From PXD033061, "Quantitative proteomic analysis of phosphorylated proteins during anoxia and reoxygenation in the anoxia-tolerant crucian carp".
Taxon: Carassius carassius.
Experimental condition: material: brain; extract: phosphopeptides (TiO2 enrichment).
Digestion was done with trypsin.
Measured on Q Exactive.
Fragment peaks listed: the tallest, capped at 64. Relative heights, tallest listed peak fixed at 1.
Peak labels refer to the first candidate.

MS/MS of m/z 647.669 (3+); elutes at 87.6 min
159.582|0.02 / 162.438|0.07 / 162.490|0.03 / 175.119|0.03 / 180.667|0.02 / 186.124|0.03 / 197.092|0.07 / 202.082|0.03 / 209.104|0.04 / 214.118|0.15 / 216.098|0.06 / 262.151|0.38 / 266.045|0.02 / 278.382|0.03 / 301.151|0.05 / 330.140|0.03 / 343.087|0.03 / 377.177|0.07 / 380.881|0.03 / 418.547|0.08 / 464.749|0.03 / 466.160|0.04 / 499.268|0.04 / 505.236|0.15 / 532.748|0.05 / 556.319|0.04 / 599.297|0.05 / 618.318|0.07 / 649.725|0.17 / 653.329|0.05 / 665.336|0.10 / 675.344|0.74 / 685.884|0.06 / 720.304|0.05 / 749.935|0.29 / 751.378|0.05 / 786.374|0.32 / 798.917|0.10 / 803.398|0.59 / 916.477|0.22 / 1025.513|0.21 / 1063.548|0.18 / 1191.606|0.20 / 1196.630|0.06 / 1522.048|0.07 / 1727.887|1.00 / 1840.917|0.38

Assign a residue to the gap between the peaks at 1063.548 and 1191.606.
The gap equals 128.058 and corresponds to glutamine (Q), which has a residue mass of 128.059.

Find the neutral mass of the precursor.
Applying (m/z − 1.00728) × 3 yields 1939.985 Da.

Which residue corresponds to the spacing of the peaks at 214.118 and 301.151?
The interval measures 87.033 and matches serine (S), residue mass 87.032.

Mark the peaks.
y1 +R 175.119
y2 +S 262.151
y3 +D 377.177
y4 +Q 505.236
y5 +L 618.318
y6 +G 675.344
y7 +Q 803.398
y8 +I 916.477
y9 +F 1063.548
y10 +Q 1191.606
y15 1727.887
b2 +VN 214.118
b3 +S 301.151
b9 1025.513
y7-NH3 786.374
b2-NH3 197.092
b12-H2O++ 653.329
a2 186.124
internal-NS 202.082
internal-AH 209.104
internal-SQ 216.098
internal-NSQ 330.140

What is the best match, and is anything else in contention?
1. VNSQIAHQFIQGLQDSR | secure

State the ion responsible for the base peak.
m/z 1727.887, ion y15, the last 15 residues (SQIAHQFIQGLQDSR), charge 1+.